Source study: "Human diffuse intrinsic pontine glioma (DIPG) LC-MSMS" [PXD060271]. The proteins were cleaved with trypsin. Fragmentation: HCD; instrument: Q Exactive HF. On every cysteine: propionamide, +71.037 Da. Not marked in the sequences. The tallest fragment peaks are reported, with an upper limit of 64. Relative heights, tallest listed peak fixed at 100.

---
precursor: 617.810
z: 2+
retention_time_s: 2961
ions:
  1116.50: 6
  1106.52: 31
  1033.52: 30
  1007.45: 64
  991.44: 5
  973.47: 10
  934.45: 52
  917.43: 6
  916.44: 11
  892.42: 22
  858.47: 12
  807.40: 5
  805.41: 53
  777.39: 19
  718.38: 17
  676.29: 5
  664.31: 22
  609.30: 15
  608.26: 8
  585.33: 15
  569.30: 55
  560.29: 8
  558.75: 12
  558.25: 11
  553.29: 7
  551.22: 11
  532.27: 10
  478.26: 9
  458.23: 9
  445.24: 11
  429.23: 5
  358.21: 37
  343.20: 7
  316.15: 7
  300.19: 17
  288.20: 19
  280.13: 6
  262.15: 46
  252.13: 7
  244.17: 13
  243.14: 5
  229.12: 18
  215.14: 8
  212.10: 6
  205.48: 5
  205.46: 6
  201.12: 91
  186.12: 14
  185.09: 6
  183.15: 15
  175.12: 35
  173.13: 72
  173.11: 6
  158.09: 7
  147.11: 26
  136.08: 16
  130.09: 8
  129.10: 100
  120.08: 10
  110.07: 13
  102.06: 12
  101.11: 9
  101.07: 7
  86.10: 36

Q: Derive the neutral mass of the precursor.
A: First m/z − 1.00728, then × 2: 1233.605 Da.

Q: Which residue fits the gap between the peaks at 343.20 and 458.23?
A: The difference is 115.03, which corresponds to aspartate (D), residue mass 115.03.

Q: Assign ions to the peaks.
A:
86.10,imm(L/I)
101.11,a1
158.09,y1-NH3
175.12,y1
262.15,y2
343.20,b3
458.23,b4
551.22,y4
553.29,b5-H2O
609.30,precursor-NH3²⁺
664.31,y5
777.39,y6
892.42,y7
973.47,b8
1007.45,y8
1106.52,y9

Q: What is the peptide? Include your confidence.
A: KVDDIICDSR 0.99

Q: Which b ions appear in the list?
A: b3, b4 and b8.

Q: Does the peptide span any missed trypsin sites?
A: No cut occurred after K1, so the count is 1.